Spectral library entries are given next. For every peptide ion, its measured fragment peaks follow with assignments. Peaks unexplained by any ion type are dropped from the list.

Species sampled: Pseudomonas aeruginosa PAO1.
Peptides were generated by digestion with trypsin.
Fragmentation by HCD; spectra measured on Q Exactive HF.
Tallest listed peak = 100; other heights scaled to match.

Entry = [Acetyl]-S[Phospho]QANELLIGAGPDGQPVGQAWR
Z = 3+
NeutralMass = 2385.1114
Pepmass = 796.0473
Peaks
129.066,6.2% [internal GA]
175.119,13.0% [y1+]
213.087,5.6% [internal PD]
240.098,9.7% [b2-H3PO4+]
270.107,7.9% [internal GPD]
338.074,11.8% [b2+]
361.197,6.5% [y2+]
398.167,8.9% [internal PDGQ]
407.221,20.3% [y7++]
409.111,7.3% [b3+]
432.234,7.1% [y3+]
523.155,5.2% [b4+]
605.802,13.0% [y11++]
617.315,23.3% [y5+]
634.313,13.4% [y12++]
652.196,18.4% [b5+]
698.339,10.2% [y14++]
716.384,5.4% [y6+]
747.269,5.5% [b6-H2O+]
748.261,6.0% [b6-NH3+]
765.279,20.2% [b6+]
813.436,100.0% [y7+]
878.362,15.1% [b7+]
991.449,6.1% [b8+]
998.525,8.2% [y9+]
1210.594,9.7% [y11+]
1267.610,9.4% [y12+]
1395.677,6.9% [y14+]
Certainty: very strong, 99%

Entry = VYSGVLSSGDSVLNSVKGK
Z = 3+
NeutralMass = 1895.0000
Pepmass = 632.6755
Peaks
129.102,28.5% [y1-H2O+]
130.086,14.6% [y1-NH3+]
136.076,100.0% [immonium Y]
147.112,21.3% [y1+]
204.134,11.6% [y2+]
235.144,74.3% [a2+]
244.129,22.3% [internal SGV]
263.139,30.8% [b2+]
332.229,7.7% [y3+]
639.339,18.5% [y13++]
695.881,29.8% [y14++]
745.455,9.7% [y7+]
773.931,15.4% [y16++]
817.442,81.5% [y17++]
898.975,13.4% [y18++]
899.476,19.7% [y18++ 13C]
1103.602,9.9% [y11+]
1190.632,16.2% [y12+]
1277.668,25.3% [y13+]
Certainty: very strong, 99%

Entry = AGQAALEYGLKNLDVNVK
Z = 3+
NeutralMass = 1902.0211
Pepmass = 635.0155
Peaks
129.066,38.1% [b2+]
129.102,66.3% [y1-H2O+]
130.086,15.2% [y1-NH3+]
136.076,19.4% [immonium Y]
147.113,26.5% [y1+]
157.133,8.6% [internal AL-CO]
185.128,6.5% [internal AL]
186.087,23.6% [internal GQ]
246.181,8.0% [y2+]
257.124,38.3% [b3+]
328.161,15.5% [b4+]
360.224,7.7% [y3+]
399.199,8.5% [b5+]
459.293,13.5% [y4+]
550.325,7.1% [y10++]
574.318,6.6% [y5+]
631.858,29.7% [y11++]
687.376,8.8% [y12-H2O++]
687.871,9.1% [y12-NH3++]
696.380,28.6% [y12++]
752.922,46.0% [y13++]
788.441,86.5% [y14++]
801.448,14.8% [y7+]
823.959,100.0% [y15++]
879.476,10.9% [y16-NH3++]
879.976,13.8% [y16-NH3++ 13C]
887.991,6.7% [y16++]
907.986,6.9% [y17-NH3++]
916.501,15.4% [y17++]
929.541,10.3% [y8+]
1099.651,10.3% [y10+]
Certainty: very strong, 99%

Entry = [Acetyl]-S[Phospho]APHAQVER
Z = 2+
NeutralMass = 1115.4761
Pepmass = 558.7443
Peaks
110.071,4.6% [immonium H]
175.119,13.3% [y1+]
183.076,37.5% [b2-H3PO4+]
207.123,3.7% [internal PH-CO]
235.119,9.4% [internal PH]
253.058,21.3% [a2+]
281.053,10.8% [b2+]
304.162,2.0% [y2+]
370.195,10.1% [y6++]
403.228,3.7% [y3+]
409.716,9.3% [y7-H2O++]
418.722,100.0% [y7++]
454.241,3.7% [y8++]
487.168,1.4% [a4+]
509.756,25.4% [prec-H3PO4++]
515.164,5.3% [b4+]
531.287,8.7% [y4+]
549.742,8.8% [prec-H2O++]
586.201,1.9% [b5+]
602.325,25.7% [y5+]
662.328,1.4% [internal PHAQVE]
714.259,2.3% [b6+]
739.385,12.1% [y6+]
813.324,1.5% [b7+]
819.415,1.7% [y7-NH3+]
836.436,82.6% [y7+]
942.365,3.3% [b8+]
Certainty: very strong, 99%